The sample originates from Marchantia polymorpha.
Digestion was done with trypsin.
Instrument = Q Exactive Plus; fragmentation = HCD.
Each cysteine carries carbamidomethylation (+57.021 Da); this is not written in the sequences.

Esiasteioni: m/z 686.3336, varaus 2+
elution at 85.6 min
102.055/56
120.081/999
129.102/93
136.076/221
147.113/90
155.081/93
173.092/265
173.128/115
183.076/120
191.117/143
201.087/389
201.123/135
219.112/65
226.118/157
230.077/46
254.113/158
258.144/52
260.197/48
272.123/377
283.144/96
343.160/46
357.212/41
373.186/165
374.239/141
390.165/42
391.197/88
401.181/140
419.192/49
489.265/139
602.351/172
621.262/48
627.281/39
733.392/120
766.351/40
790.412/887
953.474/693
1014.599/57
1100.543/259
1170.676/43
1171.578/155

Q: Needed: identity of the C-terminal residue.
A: Residue: lysine (K).

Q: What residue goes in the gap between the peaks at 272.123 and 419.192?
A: Delta = 147.069; match: phenylalanine (F) (residue mass 147.068).

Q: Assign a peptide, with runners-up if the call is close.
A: EAAFYGMLDNLK, probability 99%

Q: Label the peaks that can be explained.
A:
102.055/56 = a1
120.081/999 = imm(F)
129.102/93 = y1-H2O
136.076/221 = imm(Y)
147.113/90 = y1
155.081/93 = ?
173.092/265 = a2
173.128/115 = ?
183.076/120 = b2-H2O
191.117/143 = internal-AF-CO
201.087/389 = b2
201.123/135 = ?
219.112/65 = internal-AF
226.118/157 = ?
230.077/46 = internal-DN
254.113/158 = b3-H2O
258.144/52 = ?
260.197/48 = y2
272.123/377 = b3
283.144/96 = ?
343.160/46 = internal-LDN
357.212/41 = y3-NH3
373.186/165 = ?
374.239/141 = y3
390.165/42 = ?
391.197/88 = a4
401.181/140 = b4-H2O
419.192/49 = b4
489.265/139 = y4
602.351/172 = y5
621.262/48 = b6-H2O
627.281/39 = ?
733.392/120 = y6
766.351/40 = ?
790.412/887 = y7
953.474/693 = y8
1014.599/57 = ?
1100.543/259 = y9
1170.676/43 = ?
1171.578/155 = y10

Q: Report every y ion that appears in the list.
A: y1, y2, y3, y4, y5, y6, y7, y8, y9 and y10.

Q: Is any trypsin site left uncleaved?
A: Zero missed sites.

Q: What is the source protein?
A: BTB domain-containing protein (AXG93_3005s1200, A0A176WM81), residues 102 to 113 (not unique: other genes encoding it, 1).

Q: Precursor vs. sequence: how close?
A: The calculated m/z is 686.3343, so the error is -1.0 ppm.